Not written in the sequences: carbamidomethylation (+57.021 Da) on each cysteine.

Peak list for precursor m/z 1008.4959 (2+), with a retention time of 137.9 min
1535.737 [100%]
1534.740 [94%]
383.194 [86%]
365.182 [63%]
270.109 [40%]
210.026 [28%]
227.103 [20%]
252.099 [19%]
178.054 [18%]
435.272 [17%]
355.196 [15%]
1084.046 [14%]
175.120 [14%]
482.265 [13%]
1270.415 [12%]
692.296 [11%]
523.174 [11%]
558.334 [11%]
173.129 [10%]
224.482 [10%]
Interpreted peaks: y1 at 175.120, int. PE at 227.103, b3-H2O at 252.099, b3 at 270.109, a4 at 355.196, b4-H2O at 365.182, b4 at 383.194, y3 at 435.272, b5 at 482.265, y13 at 1534.740, y13 iso1 at 1535.737
Sequence: AN[-17.0265]TLVPEVNSSWQGDFIR (40%)
Precursor neutral mass: 2014.977 Da

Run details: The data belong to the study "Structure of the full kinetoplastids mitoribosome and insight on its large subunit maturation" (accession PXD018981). Species in the dataset: Leishmania tarentolae and Trypanosoma cruzi cruzi. The proteins underwent trypsin digestion. MS used: Q Exactive.